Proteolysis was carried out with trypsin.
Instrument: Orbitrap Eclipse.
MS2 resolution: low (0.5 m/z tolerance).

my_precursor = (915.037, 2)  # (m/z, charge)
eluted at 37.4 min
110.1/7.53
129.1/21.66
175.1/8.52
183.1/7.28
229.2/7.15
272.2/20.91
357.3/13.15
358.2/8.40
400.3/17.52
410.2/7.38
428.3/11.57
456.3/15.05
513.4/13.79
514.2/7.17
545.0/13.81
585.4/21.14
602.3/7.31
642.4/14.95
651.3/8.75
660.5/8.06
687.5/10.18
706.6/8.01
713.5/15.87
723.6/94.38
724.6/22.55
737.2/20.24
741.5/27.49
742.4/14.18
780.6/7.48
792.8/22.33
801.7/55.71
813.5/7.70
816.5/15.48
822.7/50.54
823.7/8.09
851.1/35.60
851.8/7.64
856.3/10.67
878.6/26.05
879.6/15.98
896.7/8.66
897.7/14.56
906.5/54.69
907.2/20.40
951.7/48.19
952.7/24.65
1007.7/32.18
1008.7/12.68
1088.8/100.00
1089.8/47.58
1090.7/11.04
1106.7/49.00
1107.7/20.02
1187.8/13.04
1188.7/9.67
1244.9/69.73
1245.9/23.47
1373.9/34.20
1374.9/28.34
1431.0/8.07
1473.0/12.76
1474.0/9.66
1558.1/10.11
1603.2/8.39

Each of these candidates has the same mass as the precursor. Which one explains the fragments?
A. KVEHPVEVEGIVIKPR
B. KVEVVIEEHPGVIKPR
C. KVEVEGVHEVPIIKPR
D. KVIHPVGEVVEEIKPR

C
How many b and y ions does each candidate match? 11 for A, 13 for B, 27 for C and 9 for D.

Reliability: secure
Annotation: y1 = 175.1; y2 = 272.2; y3 = 400.3; y4 = 513.4; y6 = 723.6; y7 = 822.7; y8 = 951.7; y9 = 1088.8; y10 = 1187.8; y11 = 1244.9; y12 = 1373.9; y12++ = 687.5; y13 = 1473.0; y13++ = 737.2; y14++ = 801.7; y15++ = 851.1; b3 = 357.3; b4 = 456.3; b5 = 585.4; b6 = 642.4; b7 = 741.5; b8 = 878.6; b9 = 1007.7; b10 = 1106.7; b11++ = 602.3; b14 = 1558.1; y6-NH3 = 706.6; y14-H2O++ = 792.8; a4 = 428.3; a7 = 713.5; y9++ or b10-H2O++ = 545.0; parent-H2O++ = 906.5; Imm-H = 110.1; y6 isotope = 724.6; b7 isotope = 742.4; y7 isotope = 823.7; b8 isotope = 879.6; y8 isotope = 952.7; b9 isotope = 1008.7; y9 isotope = 1089.8; b10 isotope = 1107.7; y10 isotope = 1188.7; y11 isotope = 1245.9; y12 isotope = 1374.9; y13 isotope = 1474.0